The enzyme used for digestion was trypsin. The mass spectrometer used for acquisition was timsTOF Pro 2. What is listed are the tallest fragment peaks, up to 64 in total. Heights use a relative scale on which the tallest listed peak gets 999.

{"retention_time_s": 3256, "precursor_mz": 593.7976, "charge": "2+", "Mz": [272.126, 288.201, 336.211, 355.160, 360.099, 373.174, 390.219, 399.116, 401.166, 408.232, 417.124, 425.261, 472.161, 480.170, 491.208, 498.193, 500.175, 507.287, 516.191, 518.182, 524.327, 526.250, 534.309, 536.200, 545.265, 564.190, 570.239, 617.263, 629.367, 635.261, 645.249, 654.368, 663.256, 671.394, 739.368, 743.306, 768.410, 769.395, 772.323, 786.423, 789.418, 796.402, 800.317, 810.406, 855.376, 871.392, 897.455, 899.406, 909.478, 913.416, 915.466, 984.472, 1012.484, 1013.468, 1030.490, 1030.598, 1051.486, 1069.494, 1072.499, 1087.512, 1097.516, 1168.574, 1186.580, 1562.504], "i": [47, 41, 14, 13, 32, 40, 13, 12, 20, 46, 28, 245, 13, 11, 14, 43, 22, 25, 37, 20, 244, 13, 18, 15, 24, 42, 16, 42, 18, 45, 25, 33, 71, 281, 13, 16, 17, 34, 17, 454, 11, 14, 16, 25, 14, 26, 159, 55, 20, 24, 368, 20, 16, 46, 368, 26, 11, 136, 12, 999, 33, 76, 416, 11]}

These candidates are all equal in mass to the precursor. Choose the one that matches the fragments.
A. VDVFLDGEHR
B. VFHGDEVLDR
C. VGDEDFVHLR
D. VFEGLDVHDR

C, peptide VGDEDFVHLR.

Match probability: 99%
Fragment assignments:
* 272.13 = b3
* 288.20 = y2
* 401.17 = b4
* 408.23 = y3-NH3
* 417.12 = int. GDED
* 425.26 = y3
* 491.21 = int. EDFV
* 516.19 = b5
* 524.33 = y4
* 635.26 = a6
* 645.25 = b6-H2O
* 654.37 = y5-NH3
* 663.26 = b6
* 671.39 = y5
* 768.41 = y6-H2O
* 769.40 = y6-NH3
* 786.42 = y6
* 897.46 = y7-H2O
* 915.47 = y7
* 984.47 = a9
* 1012.48 = b9
* 1013.47 = y8-NH3
* 1030.49 = y8
* 1069.49 = y9-H2O
* 1087.51 = y9
* 1186.58 = precursor